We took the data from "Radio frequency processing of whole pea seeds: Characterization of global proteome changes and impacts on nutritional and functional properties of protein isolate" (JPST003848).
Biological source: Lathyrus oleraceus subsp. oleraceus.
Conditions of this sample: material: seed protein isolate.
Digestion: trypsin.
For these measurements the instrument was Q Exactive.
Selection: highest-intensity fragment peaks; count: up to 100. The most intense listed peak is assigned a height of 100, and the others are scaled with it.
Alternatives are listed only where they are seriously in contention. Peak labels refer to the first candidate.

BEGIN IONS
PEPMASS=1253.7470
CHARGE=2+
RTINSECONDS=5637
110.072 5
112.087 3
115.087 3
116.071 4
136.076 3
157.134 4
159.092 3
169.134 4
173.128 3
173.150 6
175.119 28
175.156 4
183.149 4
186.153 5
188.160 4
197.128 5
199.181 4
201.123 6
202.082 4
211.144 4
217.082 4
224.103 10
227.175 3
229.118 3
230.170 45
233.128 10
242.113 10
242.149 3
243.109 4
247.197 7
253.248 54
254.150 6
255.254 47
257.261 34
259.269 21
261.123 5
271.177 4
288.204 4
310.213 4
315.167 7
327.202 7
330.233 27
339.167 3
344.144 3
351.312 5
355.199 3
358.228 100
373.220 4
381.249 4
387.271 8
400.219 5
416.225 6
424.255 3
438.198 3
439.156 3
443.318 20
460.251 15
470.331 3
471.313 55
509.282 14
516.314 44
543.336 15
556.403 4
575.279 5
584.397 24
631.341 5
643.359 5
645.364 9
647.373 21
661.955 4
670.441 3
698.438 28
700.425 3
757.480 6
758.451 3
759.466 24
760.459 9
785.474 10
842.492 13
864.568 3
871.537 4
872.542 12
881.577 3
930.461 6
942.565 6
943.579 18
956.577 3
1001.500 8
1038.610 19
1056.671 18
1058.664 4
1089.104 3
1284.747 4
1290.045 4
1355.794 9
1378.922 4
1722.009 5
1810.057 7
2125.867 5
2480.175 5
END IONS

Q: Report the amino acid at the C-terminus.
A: Arginine (R)

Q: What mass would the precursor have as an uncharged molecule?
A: 2505.479 Da, found by subtracting 1.00728 from the m/z and multiplying the difference by 2.

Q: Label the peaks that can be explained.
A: 112.087 [imm R-17]; 175.119 [y1]; 224.103 [internal SGP-18]; 230.170 [intact tag]; 242.113 [internal SGP]; 254.150 [internal GPV]; 271.177 [y2-17]; 288.204 [y2]; 310.213 [internal PVI]; 315.167 [internal INS]; 330.233 [a1]; 344.144 [internal VDE]; 358.228 [b1]; 381.249 [internal PVIA]; 387.271 [y3]; 400.219 [internal IASQ]; 443.318 [a2]; 471.313 [b2]; 516.314 [y4]; 556.403 [a3]; 584.397 [b3]; 631.341 [y5]; 670.441 [a4]; 698.438 [b4]; 757.480 [a5]; 785.474 [b5]; 842.492 [b6]; 956.577 [y8]; 1038.610 [b8]; 1284.747 [y11]; 1355.794 [y12]; 1722.009 [y16]

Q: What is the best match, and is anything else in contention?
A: (tmt)-QIINSGPVIASQLLLVDEVIR
Reliability: almost certain, 99%

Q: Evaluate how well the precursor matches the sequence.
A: Against the calculated m/z of 1253.7439, the error is +2.4 ppm.

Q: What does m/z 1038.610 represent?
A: The peak at m/z 1038.610 is b8: the first 8 residues (QIINSGPV), charge 1+.

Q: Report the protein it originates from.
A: T-complex protein 1 subunit zeta 2 (KIW84_036264, A0A9D4Y537, Pisum sativum), residues 506 to 526.

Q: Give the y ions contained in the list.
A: y1, y2, y3, y4, y5, y8, y11, y12 and y16.